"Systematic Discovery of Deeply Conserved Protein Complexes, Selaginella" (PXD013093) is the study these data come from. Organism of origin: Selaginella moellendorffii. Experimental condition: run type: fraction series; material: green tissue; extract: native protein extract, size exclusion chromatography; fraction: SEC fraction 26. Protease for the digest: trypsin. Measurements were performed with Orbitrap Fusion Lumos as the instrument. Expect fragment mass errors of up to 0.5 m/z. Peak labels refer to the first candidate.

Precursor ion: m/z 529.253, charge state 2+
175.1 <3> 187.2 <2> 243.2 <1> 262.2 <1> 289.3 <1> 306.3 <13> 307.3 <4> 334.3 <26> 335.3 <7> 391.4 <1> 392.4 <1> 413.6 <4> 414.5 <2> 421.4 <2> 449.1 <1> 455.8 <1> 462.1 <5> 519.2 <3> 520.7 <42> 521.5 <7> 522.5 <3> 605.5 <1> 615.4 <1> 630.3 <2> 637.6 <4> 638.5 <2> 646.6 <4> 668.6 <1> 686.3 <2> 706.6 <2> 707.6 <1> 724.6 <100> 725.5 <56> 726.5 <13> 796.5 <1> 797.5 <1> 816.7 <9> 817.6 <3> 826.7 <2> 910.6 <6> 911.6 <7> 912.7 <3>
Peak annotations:
y5 637.6
y6 724.6
y7 910.6
b2 334.3
b6 796.5
b7 911.6
a2 306.3
p-H2O++ 520.7
y5 13C 638.5
y6 13C 725.5
b7 13C 912.7
What it could be:
1) FWSDFIDK 98%
Molecular formula: C52H68N10O14; Monoisotopic mass: 1056.4916 Da; Matched intensity: 74%; Bonds covered: 5 of 7; Precursor neutral mass: 1056.491 Da